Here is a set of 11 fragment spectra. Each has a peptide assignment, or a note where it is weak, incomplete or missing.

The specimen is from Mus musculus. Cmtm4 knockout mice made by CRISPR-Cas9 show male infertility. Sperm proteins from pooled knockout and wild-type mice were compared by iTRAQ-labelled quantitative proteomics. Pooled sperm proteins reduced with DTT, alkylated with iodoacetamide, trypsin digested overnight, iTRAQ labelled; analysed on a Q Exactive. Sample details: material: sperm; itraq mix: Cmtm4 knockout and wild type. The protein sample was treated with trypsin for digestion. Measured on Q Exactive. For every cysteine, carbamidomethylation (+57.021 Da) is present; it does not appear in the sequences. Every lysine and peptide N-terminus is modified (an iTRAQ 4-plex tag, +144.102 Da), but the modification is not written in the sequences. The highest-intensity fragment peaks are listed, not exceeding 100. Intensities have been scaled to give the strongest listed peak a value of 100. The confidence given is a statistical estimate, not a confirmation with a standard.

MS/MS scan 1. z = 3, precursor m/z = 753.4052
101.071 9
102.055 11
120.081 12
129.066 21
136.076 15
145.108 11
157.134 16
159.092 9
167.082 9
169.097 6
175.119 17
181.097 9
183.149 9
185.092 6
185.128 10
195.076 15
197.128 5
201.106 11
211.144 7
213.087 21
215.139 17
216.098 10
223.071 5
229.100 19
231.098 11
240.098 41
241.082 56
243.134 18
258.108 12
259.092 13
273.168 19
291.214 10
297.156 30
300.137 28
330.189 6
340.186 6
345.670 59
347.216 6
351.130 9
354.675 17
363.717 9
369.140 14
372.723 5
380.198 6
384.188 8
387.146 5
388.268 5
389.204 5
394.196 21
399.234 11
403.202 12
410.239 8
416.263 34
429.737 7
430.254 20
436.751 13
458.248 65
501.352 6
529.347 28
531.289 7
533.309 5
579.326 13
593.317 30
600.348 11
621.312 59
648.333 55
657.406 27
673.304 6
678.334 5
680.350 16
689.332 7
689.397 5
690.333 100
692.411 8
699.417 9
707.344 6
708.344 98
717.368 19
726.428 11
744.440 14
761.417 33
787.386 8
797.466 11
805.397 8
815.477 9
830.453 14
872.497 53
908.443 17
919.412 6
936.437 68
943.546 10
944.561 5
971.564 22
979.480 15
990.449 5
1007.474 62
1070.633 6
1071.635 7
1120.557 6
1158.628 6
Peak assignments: immonium Q = 101.071 | immonium E = 102.055 | whole tag = 145.108 | immonium W = 159.092 | y1 = 175.119 | y4 = 531.289 | b4 = 533.309 | b5 = 648.333 | y5 = 717.368 | b6 = 761.417 | y6 = 830.453 | y7 = 943.546 | y9 = 1158.628
Call: TSTVDLPIESQLLWQLDR
Match confidence: highly likely

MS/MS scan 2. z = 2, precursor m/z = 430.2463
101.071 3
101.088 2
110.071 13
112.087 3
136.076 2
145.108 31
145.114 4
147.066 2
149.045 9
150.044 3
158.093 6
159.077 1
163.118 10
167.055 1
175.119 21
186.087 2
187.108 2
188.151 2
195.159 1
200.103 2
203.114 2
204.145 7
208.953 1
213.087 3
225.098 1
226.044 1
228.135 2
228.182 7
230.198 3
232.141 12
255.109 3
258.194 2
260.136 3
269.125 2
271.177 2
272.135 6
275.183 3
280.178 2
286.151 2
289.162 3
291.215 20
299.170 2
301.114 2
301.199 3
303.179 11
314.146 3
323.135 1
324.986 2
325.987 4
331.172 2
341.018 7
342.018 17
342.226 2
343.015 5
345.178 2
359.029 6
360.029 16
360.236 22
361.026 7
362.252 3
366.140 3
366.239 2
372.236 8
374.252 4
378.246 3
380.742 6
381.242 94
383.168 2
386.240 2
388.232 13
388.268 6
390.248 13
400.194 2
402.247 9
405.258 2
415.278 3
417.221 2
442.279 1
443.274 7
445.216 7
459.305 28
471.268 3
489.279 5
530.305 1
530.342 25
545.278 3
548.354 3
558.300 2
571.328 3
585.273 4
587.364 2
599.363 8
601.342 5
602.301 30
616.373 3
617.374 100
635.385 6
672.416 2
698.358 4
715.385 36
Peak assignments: immonium Q = 101.071 | immonium R-NH3 = 112.087 | whole tag = 145.108 | y1-NH3 = 158.093 | y1 = 175.119 | a1 = 230.198 | b1 = 258.194 | y2-NH3 = 272.135 | y2 = 289.162 | b3 = 372.236 | y3-NH3 = 400.194 | a4 = 415.278 | y3 = 417.221 | b4 = 443.274 | y5 = 545.278 | b5 = 571.328 | y6-NH3 = 585.273 | y6 = 602.301
Call: IGGAQNR
Match confidence: highly likely

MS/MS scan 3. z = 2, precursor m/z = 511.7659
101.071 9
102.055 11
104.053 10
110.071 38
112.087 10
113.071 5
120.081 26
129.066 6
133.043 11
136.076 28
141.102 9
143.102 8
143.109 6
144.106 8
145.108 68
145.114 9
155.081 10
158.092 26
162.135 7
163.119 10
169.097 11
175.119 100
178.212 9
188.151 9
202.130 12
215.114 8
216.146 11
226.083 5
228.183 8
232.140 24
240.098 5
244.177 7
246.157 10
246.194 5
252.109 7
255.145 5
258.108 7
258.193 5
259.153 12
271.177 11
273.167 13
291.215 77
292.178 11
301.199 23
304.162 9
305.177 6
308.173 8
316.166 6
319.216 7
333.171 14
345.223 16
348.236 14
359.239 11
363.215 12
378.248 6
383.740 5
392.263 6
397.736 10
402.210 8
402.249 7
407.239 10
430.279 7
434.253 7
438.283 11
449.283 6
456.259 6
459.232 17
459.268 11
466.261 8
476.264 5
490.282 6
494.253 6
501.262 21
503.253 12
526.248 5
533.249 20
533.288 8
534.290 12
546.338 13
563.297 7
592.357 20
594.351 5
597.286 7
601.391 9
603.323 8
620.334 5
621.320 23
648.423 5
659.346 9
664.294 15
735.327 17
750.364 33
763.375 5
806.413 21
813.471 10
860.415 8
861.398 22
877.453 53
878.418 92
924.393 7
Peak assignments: immonium Q = 101.071 | immonium E = 102.055 | immonium M = 104.053 | immonium R-NH3 = 112.087 | whole tag = 145.108 | y1-NH3 = 158.092 | y1 = 175.119 | y2-NH3 = 271.177 | b1 = 273.167 | int(MAL) = 316.166 | y3 = 359.239 | b2 = 402.210 | y4 = 490.282 | parent-NH3++ = 503.253 | b3 = 533.249 | y5 = 621.320 | b4 = 664.294 | b5 = 735.327 | y6 = 750.364
Call: QEMMALR
Match confidence: almost certain

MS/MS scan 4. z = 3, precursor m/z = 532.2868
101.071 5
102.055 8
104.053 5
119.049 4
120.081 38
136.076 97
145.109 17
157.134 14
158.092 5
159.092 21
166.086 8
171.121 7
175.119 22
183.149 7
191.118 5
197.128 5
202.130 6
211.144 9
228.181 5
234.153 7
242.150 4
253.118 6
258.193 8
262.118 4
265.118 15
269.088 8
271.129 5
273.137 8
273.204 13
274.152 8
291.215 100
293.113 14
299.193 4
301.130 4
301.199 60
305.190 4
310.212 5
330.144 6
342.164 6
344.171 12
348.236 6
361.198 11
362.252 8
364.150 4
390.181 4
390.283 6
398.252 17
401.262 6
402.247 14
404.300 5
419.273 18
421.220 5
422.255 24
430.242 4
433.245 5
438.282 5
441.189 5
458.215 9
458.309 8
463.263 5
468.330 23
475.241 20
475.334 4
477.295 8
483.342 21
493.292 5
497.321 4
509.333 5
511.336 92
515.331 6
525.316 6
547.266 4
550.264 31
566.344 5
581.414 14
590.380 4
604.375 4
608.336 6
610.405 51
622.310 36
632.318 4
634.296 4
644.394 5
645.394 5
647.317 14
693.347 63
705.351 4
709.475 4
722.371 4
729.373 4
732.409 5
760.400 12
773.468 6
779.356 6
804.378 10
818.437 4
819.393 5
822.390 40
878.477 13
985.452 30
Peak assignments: immonium E = 102.055 | immonium F = 120.081 | immonium Y = 136.076 | whole tag = 145.109 | y1-NH3 = 158.092 | immonium W = 159.092 | y1 = 175.119 | int(PL-CO) = 183.149 | int(VP) = 197.128 | b1 = 202.130 | int(PL) = 211.144 | int(FN) = 262.118 | int(YE-CO) = 265.118 | int(NW-CO) = 273.137 | a2 = 273.204 | int(YE) = 293.113 | int(NW) = 301.130 | b2 = 301.199 | int(VPL) = 310.212 | y2-NH3 = 344.171 | y2 = 361.198 | int(YEA) = 364.150 | b3 = 398.252 | y3-NH3 = 458.215 | y3 = 475.241 | a4 = 483.342 | b4 = 511.336 | b5 = 610.405 | y4 = 622.310 | y5 = 693.347 | b6 = 773.468 | y6-H2O = 804.378 | y6 = 822.390 | y7 = 985.452
Call: GVPLVYEAFNWR
Match confidence: almost certain

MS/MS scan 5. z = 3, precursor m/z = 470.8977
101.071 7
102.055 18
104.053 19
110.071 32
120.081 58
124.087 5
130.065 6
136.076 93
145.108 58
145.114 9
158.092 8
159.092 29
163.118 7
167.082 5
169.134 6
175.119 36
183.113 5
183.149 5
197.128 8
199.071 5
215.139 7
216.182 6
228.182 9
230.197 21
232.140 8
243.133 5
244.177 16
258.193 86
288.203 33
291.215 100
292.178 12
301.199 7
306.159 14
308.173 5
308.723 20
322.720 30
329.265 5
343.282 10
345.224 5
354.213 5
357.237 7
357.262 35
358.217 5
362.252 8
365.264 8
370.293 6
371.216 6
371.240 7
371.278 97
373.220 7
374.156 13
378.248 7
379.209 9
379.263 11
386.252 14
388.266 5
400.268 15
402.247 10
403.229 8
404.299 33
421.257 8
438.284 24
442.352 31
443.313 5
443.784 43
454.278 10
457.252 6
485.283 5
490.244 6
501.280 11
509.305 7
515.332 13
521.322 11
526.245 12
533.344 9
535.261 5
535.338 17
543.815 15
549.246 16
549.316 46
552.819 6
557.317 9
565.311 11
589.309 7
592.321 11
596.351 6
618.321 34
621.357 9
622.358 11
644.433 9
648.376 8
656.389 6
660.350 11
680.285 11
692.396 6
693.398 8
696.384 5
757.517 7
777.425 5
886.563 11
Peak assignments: immonium E = 102.055 | immonium M = 104.053 | whole tag = 145.108 | y1-NH3 = 158.092 | y1 = 175.119 | b1 = 232.140 | y2 = 306.159 | b2 = 345.224 | b3 = 402.247 | b4-H2O = 485.283 | y4 = 549.246 | b5 = 618.321 | y5 = 680.285
Call: SLGTDLMNEMR
Match confidence: highly likely

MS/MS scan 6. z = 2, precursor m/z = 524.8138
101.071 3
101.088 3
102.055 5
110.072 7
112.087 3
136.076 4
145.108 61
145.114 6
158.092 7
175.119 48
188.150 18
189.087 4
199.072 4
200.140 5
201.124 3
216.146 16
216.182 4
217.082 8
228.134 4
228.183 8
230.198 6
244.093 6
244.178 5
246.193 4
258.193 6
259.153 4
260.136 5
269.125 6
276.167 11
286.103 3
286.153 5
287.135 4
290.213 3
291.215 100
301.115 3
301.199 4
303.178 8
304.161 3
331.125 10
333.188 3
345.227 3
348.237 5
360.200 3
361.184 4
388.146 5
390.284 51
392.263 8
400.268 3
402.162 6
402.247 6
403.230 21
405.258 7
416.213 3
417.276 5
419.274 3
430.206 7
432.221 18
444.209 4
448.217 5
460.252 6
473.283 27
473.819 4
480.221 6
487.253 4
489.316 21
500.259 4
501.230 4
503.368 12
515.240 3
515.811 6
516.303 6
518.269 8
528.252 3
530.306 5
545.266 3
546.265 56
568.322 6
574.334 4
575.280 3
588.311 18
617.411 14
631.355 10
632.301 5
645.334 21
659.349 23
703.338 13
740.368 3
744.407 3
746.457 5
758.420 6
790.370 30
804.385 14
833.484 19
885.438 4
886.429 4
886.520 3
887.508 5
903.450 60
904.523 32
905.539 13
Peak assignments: immonium E = 102.055 | whole tag = 145.108 | a1 = 188.150 | b1 = 216.146 | y1 = 291.215 | b2 = 303.178 | int(SEN) = 331.125 | y2 = 390.284 | b3 = 432.221 | int(SENI) = 444.209 | y3 = 503.368 | parent-H2O++ = 515.811 | parent-NH3++ = 516.303 | a4 = 518.269 | b4-H2O = 528.252 | b4 = 546.265 | y4 = 617.411 | a5 = 631.355 | b5 = 659.349 | y5 = 746.457 | b6 = 758.420 | y6 = 833.484
Call: ASENIVK
Match confidence: almost certain

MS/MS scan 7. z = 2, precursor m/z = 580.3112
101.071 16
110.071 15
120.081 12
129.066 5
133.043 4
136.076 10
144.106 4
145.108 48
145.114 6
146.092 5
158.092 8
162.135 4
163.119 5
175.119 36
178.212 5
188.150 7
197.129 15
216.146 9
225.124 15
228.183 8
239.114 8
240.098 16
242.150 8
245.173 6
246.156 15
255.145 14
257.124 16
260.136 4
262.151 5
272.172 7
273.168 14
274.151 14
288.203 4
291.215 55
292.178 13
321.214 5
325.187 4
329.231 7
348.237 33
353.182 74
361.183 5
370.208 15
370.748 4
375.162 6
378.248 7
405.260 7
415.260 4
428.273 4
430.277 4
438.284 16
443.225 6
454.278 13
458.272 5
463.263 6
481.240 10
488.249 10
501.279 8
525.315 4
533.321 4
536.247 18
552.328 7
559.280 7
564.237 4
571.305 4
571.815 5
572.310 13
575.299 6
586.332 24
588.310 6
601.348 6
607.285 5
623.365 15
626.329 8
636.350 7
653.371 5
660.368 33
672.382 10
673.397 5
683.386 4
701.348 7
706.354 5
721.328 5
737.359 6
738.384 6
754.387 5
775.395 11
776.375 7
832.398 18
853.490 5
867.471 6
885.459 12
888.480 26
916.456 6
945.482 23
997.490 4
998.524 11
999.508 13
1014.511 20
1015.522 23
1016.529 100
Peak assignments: immonium F = 120.081 | whole tag = 145.108 | a1 = 246.156 | b1 = 274.151 | y1 = 291.215 | y5-NH3++ = 361.183 | y2 = 438.284 | b3 = 536.247 | y3 = 552.328 | b4 = 607.285 | y4 = 623.365 | b5 = 721.328 | y5 = 738.384 | y6 = 885.459
Call: EFDANFK isolated at M+1
Match confidence: more likely than not

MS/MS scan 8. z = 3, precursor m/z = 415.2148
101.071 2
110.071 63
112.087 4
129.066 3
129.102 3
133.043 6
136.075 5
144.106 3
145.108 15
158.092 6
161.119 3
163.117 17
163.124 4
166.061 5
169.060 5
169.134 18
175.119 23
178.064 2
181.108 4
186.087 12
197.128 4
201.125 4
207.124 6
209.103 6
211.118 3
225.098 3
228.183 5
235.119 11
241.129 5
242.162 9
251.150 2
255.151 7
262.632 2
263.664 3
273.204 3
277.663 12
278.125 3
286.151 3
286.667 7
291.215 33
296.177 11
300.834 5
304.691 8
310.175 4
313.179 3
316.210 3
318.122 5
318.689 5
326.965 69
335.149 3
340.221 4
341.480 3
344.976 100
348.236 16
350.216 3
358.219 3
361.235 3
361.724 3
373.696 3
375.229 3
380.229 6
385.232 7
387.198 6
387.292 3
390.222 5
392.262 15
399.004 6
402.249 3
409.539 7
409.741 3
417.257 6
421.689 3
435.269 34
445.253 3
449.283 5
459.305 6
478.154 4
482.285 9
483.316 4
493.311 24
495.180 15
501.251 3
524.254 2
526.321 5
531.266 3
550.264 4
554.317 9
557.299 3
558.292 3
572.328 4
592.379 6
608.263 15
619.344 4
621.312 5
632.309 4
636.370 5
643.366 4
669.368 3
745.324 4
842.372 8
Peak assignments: immonium H = 110.071 | immonium R-NH3 = 112.087 | immonium C(cam) = 133.043 | whole tag = 145.108 | y1-NH3 = 158.092 | y1 = 175.119 | b4-NH3++ = 310.175 | y2-NH3 = 318.122 | b4++ = 318.689 | y2 = 335.149 | b5++ = 375.229 | b2-NH3 = 385.232 | parent-NH3+++ = 409.539 | y6++ = 421.689 | y3-NH3 = 478.154 | b3-NH3 = 482.285 | y3 = 495.180 | y4 = 608.263 | b4-NH3 = 619.344 | b4 = 636.370 | y5 = 745.324 | y6 = 842.372
Call: TRPHLCCR
Match confidence: almost certain

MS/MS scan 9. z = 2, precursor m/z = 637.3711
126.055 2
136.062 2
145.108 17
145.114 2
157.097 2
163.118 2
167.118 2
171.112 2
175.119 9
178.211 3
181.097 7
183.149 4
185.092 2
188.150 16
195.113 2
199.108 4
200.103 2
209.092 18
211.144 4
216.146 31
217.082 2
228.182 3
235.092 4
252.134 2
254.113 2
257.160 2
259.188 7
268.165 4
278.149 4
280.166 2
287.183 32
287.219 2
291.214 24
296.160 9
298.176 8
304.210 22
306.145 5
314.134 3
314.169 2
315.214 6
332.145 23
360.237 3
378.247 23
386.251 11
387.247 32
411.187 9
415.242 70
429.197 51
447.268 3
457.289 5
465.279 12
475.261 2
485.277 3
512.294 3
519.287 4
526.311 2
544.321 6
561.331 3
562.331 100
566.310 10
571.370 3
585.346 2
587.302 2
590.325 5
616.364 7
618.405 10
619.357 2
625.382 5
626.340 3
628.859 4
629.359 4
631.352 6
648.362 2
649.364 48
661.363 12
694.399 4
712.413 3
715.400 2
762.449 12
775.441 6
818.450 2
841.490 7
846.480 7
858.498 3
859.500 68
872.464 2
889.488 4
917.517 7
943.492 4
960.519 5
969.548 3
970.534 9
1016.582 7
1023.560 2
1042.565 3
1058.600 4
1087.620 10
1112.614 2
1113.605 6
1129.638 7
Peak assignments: whole tag = 145.108 | int(SP-CO) = 157.097 | int(PL-CO) = 183.149 | int(SP) = 185.092 | a1 = 188.150 | int(AQ) = 200.103 | int(PL) = 211.144 | b1 = 216.146 | a2 = 259.188 | int(PLS-H2O) = 280.166 | b2 = 287.183 | y1 = 291.214 | int(PLS) = 298.176 | y2-H2O = 360.237 | y2 = 378.247 | a3 = 387.247 | b3 = 415.242 | y3-H2O = 447.268 | y3 = 465.279 | y8-H2O++ = 485.277 | b4 = 512.294 | y4-H2O = 544.321 | y4 = 562.331 | b5 = 625.382 | parent-NH3++ = 628.859 | parent-NH3++ iso1 = 629.359 | y5-H2O = 631.352 | y5 = 649.364 | b6-H2O = 694.399 | b6 = 712.413 | y6 = 762.449 | y7-H2O = 841.490 | y7 = 859.500 | y8-H2O = 969.548 | y8-NH3 = 970.534 | y9 = 1058.600
Call: AAQPLSPSSK
Match confidence: almost certain

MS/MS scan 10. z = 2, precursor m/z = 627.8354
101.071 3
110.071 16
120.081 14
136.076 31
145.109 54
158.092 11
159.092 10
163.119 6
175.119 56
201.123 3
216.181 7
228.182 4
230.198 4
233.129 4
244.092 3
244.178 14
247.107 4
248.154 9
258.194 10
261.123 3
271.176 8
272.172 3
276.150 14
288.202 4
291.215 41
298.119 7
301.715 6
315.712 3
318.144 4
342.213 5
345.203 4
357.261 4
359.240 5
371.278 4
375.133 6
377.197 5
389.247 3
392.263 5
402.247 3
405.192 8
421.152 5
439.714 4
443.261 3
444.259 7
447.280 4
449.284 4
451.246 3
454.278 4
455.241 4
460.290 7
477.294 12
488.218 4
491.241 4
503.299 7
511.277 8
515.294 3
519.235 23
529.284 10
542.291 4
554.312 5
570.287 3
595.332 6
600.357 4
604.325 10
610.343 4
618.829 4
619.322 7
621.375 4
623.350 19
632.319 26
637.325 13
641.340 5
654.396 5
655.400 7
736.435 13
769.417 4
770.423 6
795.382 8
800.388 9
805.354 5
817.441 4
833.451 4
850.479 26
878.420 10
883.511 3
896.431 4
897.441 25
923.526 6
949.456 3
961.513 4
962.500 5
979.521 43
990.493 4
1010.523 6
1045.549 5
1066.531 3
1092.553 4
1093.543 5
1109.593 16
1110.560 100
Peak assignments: immonium Y = 136.076 | whole tag = 145.109 | y1-NH3 = 158.092 | y1 = 175.119 | a1 = 248.154 | y2-NH3 = 271.176 | b1 = 276.150 | y2 = 288.202 | y3-NH3 = 342.213 | y3 = 359.240 | a2 = 377.197 | b2 = 405.192 | y4-NH3 = 443.261 | y4 = 460.290 | a3 = 491.241 | b3 = 519.235 | a4 = 604.325 | parent-H2O++ = 618.829 | parent-NH3++ = 619.322 | y5 = 623.350 | b4 = 632.319 | y6 = 736.435 | b5 = 795.382 | y7-NH3 = 833.451 | y7 = 850.479 | b6-H2O = 878.420 | b6 = 896.431 | b7-H2O = 949.456 | y8-H2O = 961.513 | y8-NH3 = 962.500 | y8 = 979.521
Call: MENLYTALR
Match confidence: almost certain

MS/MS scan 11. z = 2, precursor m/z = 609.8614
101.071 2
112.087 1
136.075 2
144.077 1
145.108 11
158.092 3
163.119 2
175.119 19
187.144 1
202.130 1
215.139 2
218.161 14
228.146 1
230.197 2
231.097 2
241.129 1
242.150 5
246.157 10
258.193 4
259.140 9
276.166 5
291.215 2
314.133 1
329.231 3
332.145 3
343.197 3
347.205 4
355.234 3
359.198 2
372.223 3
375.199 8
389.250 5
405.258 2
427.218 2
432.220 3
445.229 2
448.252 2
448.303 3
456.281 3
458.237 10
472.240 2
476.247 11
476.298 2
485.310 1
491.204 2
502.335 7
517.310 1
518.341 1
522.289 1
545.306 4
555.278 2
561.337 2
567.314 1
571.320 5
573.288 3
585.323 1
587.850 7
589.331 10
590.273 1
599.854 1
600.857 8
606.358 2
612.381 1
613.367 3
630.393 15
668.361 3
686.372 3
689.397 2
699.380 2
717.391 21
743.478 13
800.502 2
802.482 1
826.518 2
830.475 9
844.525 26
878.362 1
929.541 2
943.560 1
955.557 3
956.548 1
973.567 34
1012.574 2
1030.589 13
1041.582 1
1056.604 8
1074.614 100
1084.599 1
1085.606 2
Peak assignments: immonium Q = 101.071 | immonium R-NH3 = 112.087 | whole tag = 145.108 | y1-NH3 = 158.092 | y1 = 175.119 | int(TI-CO) = 187.144 | int(TI) = 215.139 | a1 = 218.161 | int(ET) = 231.097 | int(IQ) = 242.150 | b1 = 246.157 | y2-NH3 = 259.140 | y2 = 276.166 | int(TIQ) = 343.197 | a2 = 347.205 | int(IQL) = 355.234 | y3-NH3 = 372.223 | b2 = 375.199 | y3 = 389.250 | a3 = 448.252 | int(TIQL) = 456.281 | b3-H2O = 458.237 | int(ETIQ) = 472.240 | b3 = 476.247 | y4-NH3 = 485.310 | y4 = 502.335 | a4 = 561.337 | b4-H2O = 571.320 | b4 = 589.331 | parent-H2O++ = 600.857 | y5-H2O = 612.381 | y5-NH3 = 613.367 | y5 = 630.393 | a5 = 689.397 | b5-H2O = 699.380 | b5 = 717.391 | y6 = 743.478 | a6 = 802.482 | y7-H2O = 826.518 | b6 = 830.475 | y7 = 844.525 | b7 = 943.560 | y8-H2O = 955.557 | y8-NH3 = 956.548 | y8 = 973.567
Call: TETIQLITR
Match confidence: almost certain